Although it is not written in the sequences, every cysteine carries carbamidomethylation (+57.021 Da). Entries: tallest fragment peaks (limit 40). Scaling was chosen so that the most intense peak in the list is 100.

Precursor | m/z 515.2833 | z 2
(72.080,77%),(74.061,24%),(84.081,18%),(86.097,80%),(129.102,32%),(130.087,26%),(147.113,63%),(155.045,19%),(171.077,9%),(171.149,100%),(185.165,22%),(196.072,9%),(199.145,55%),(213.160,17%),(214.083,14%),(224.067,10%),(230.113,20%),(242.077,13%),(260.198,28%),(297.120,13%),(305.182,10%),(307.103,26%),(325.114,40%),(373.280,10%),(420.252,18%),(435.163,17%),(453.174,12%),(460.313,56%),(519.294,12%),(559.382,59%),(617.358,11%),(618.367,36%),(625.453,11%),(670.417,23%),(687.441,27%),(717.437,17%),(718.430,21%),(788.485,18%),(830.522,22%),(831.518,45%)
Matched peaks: 147.113 is y1+ +K, 260.198 is y2+ +I, 373.280 is y3+ +L, 460.313 is y4+ +S, 559.382 is y5+ +V, 687.441 is y6+ +Q, 788.485 is y7+ +T, 155.045 is b2+ +GN(-17.03), 242.077 is b3+ +S, 129.102 is y1-H2O+, 130.087 is y1-NH3+, 670.417 is y6-NH3+, 224.067 is b3-H2O+, 325.114 is b4-H2O+, 453.174 is b5-H2O+, 214.083 is a3+, 230.113 is TQ internal, 72.080 is imm(V), 74.061 is imm(T), 84.081 is imm(K-NH3), 86.097 is imm(L/I)
Suggested sequence: GN(-17.03)STQVSLIK - 0.75

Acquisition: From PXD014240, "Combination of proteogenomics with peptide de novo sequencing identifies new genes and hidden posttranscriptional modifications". Sample: Sordaria macrospora. The sample: strain: R19027 (wild type); genotype: wild type; genome: PRJNA391581; material: mycelium; time: 7 days; medium: BMM liquid medium; method: trypsin digestion, pH 8. Proteolytic enzyme: trypsin.